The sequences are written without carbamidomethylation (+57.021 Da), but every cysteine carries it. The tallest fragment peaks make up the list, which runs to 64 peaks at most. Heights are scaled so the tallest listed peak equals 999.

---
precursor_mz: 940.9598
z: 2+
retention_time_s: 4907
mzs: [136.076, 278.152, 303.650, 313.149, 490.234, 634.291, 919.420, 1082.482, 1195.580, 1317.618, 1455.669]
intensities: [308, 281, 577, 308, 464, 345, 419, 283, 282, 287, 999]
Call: LPTNPYIYGIDGSPDMK [90%]
Mods: none
Matched intensity: 81%
Cleavages seen: 7 of 16
Protein: Sugar ABC transporter substrate-binding protein (IGS65_008810, A0AAX1K1Y3)
Stretches of unproven order: L1-N4, P5-Y6, G9-D11, G12-S13, P14-D15, M16-K17
Fragment annotation: 136.076 immonium Y | 278.152 y(2) | 313.149 int. PTN | 490.234 y(4) | 634.291 y(6) | 919.420 y(9) | 1082.482 y(10) | 1195.580 y(11) | 1455.669 y(13)

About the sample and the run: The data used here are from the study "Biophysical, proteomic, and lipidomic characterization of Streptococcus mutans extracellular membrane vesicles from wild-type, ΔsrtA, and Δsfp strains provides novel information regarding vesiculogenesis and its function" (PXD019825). The sample derives from Streptococcus mutans serotype C. Bligh and Dyer protein extraction, trypsin/Lys-C digestion, nanoLC on C18 with a 260 min gradient, Q Exactive HF Orbitrap, label-free, data-dependent acquisition. Protease for the digest: trypsin. The instrument was Q Exactive HF.